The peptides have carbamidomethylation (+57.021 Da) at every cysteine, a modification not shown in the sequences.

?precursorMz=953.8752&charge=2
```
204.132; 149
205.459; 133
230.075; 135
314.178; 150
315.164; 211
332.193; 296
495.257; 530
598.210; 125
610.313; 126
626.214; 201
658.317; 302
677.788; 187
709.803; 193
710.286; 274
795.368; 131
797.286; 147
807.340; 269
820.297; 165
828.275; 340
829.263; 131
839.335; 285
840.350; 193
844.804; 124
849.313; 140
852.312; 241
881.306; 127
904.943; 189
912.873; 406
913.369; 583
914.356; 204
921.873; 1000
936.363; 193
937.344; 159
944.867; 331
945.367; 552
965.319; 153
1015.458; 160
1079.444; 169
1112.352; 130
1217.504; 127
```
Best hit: NDSGDHSDHM(ox)HYYQGK
Match probability: 99%
PTMs: oxidation on M10 | Molecular formula: C78H107N25O30S | Calculated monoisotopic mass: 1905.7336 Da | Mass error: +1.2 ppm | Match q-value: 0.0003 | Protein: RNA-binding protein 6 (RBM6, P78332) | Organism: Homo sapiens | Measured neutral mass: 1905.736 Da
Marked peaks:
921.873 precursor-CH4SO++
945.367 precursor-NH3++
495.257 y4
828.275 b8
944.867 precursor-H2O++
658.317 y5
332.193 y3
839.335 y14++
807.340 y14-CH4SO++
852.312 b14++
315.164 y3-NH3
626.214 b6
709.803 y11++
965.319 b9
204.132 y2
230.075 b2
795.368 y6
1112.352 b10

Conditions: Species sampled: Homo sapiens. Whole cell lysates pulled down with anti-Flag affinity gel; eluates run on SDS-PAGE, Coomassie-stained, all bands excised and in-gel digested; LC-MS/MS on Q Exactive HF; proteins searched against human UniProt at 1% FDR. Digestion protease: trypsin. Fragmentation was carried out by HCD, with Q Exactive HF as the instrument.